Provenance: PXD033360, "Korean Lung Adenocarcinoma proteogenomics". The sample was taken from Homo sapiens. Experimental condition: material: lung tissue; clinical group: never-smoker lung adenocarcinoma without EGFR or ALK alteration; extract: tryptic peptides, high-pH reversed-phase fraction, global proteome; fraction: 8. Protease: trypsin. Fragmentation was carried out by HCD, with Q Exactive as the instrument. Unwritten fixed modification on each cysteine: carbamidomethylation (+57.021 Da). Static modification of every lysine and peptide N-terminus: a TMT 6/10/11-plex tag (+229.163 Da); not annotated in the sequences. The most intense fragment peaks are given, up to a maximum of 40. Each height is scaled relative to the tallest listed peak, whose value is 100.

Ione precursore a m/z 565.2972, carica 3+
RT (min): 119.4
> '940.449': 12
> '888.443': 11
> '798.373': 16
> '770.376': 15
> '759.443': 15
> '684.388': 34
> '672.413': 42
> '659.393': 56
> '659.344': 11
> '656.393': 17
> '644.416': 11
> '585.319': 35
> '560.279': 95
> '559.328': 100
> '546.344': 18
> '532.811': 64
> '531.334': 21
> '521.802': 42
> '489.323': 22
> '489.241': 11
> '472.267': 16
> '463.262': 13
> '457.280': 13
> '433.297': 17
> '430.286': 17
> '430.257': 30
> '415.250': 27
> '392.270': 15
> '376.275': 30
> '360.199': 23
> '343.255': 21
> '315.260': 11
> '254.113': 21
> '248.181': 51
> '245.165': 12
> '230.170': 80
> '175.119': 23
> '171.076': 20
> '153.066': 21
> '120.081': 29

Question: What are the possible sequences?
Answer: ISEISM(+15.99)EVAEQGR (0.90)

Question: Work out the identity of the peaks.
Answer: y_1 175.119 | intact tag 230.170 | a_1 315.260 | b_1 343.255 | y_3 360.199 | b_2 430.286 | y_4 489.241 | a_3 531.334 | b_3 559.328 | y_5 560.279 | a_4 644.416 | y_6 659.344 | b_4 672.413 | b_5 759.443 | y_7-18 770.376

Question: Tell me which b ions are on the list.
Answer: b1, b2, b3, b4 and b5.

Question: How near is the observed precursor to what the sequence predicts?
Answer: The m/z calculates to 565.2925, so the error is +8.4 ppm.

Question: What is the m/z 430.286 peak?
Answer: You are looking at b_2 at m/z 430.286, which corresponds to the first 2 residues (IS), charge 1+.